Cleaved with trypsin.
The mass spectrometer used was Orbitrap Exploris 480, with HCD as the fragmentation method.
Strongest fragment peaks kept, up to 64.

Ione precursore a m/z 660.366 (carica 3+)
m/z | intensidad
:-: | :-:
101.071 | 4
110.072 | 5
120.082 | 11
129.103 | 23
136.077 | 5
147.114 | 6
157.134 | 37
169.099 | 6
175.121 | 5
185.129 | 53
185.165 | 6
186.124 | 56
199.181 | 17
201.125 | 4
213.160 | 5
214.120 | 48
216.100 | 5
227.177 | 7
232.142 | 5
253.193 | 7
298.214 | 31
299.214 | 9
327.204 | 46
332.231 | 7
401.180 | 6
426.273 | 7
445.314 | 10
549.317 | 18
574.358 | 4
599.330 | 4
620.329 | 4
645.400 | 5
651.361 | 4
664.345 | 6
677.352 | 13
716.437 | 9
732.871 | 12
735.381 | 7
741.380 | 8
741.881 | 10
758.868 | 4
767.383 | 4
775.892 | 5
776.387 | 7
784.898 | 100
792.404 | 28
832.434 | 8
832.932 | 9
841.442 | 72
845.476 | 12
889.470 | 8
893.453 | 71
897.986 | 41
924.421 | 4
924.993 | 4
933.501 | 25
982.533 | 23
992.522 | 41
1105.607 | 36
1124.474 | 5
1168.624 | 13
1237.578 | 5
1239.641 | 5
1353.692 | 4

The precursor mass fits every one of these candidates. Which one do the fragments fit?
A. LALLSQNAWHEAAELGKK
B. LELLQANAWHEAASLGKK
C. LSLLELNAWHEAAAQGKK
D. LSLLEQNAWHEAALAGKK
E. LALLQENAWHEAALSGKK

It is A, LALLSQNAWHEAAELGKK. Matched fragment ions of the b and y series: 20 for A, 5 for B, 4 for C, 4 for D and 9 for E.

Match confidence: secure, 99%
Peak annotations: 101.07 is Imm-Q, 110.07 is Imm-H, 129.10 is y1-H2O, 147.11 is y1, 157.13 is a2, 185.13 is b2, 186.12 is GK internal, 199.18 is LL-CO internal, 201.13 is LS internal, 216.10 is SQ internal, 227.18 is LL internal, 298.21 is b3, 332.23 is y3, 401.18 is SQNA internal, 445.31 is y4, 574.36 is y5, 620.33 is y11++, 645.40 is y6, 677.35 is y12++, 716.44 is y7, 732.87 is y13-NH3++, 741.38 is y13++, 741.88 is y13++ M+1, 775.89 is y14-H2O++, 776.39 is y14-NH3++, 784.90 is y14++, 832.43 is y15-H2O++, 832.93 is y15-NH3++, 841.44 is y15++, 845.48 is y8, 889.47 is y16-NH3++, 897.99 is y16++, 924.99 is y17-NH3++, 933.50 is y17++, 982.53 is y9, 1168.62 is y10, 1239.64 is y11, 1353.69 is y12